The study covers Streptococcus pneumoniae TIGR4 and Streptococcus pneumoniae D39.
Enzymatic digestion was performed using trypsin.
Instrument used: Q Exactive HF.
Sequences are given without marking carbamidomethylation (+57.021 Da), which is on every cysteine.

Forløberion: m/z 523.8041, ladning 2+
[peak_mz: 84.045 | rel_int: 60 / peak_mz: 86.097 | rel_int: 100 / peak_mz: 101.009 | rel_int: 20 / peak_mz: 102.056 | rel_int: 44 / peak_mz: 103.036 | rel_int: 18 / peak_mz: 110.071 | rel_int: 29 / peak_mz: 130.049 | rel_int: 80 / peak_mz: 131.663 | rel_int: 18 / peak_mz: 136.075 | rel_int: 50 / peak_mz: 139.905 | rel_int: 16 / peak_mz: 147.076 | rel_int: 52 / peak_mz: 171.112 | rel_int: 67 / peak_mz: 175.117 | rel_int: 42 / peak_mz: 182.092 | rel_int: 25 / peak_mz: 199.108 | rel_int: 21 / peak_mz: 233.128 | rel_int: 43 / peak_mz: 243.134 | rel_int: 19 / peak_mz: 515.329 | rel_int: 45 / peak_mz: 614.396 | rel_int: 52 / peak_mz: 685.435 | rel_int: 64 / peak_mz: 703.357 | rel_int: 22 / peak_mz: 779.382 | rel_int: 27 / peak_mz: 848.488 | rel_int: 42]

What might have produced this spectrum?
TPYAVVQLR (99%)

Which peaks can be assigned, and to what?
Q-17 immonium = 84.045 | L/I immonium = 86.097 | Y immonium = 136.075 | a2 = 171.112 | y1 = 175.117 | b2 = 199.108 | y4 = 515.329 | y5 = 614.396 | y6 = 685.435 | y7 = 848.488

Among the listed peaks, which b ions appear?
b2.

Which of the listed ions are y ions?
y1, y4, y5, y6 and y7.

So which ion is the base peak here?
The ion L/I immonium accounts for m/z 86.097: the immonium ion of leucine or isoleucine.